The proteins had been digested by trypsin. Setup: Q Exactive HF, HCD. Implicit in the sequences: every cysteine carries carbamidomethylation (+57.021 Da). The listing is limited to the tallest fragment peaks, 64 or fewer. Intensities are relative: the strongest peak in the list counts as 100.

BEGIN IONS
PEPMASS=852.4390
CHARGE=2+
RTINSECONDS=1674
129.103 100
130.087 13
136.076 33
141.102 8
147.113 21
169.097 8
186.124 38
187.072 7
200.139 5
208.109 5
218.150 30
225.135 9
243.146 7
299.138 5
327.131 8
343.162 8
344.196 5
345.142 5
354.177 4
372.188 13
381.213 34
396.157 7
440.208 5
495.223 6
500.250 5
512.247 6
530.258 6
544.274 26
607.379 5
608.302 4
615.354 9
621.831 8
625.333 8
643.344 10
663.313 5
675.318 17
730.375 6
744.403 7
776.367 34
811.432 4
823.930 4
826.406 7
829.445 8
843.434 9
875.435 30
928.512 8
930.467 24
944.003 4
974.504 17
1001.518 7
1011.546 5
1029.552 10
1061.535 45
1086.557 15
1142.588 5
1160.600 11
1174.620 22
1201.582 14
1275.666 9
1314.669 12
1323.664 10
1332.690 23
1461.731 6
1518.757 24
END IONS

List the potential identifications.
#1 GKGEGTLSVVTMYYAK | secure, 99%

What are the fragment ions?
129.103	y(1)-18
1061.535	y(9)
186.124	b(2)
381.213	y(3)
776.367	y(6)
136.076	Y immonium
218.150	y(2)
875.435	y(7)
544.274	y(4)
1518.757	y(14)
1332.690	y(12)
1174.620	y(10)
147.113	y(1)
974.504	y(8)
675.318	y(5)
372.188	b(4)
130.087	y(1)-17
1314.669	y(12)-18
1160.600	b(12)
1323.664	b(13)
1029.552	b(11)
643.344	b(7)
843.434	precursor-18^2
225.135	b(3)-18
1275.666	y(11)
169.097	b(2)-17
829.445	b(9)
625.333	b(7)-18
928.512	b(10)
243.146	b(3)
396.157	int TMY
187.072	int GE
512.247	b(6)-18
530.258	b(6)
1461.731	y(13)
730.375	b(8)
344.196	a(4)
1011.546	b(11)-18
200.139	y(2)-18
1142.588	b(12)-18
345.142	int GEGT
811.432	b(9)-18
354.177	b(4)-18
823.930	y(15)^2

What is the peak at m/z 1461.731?
At m/z 1461.731: y(13), corresponding to the last 13 residues (EGTLSVVTMYYAK), charge 1+.

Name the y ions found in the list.
y1, y2, y3, y4, y5, y6, y7, y8, y9, y10, y11, y12, y13, y14 and y15.

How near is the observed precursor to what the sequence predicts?
Against the calculated m/z of 852.4373, the error is +2.0 ppm.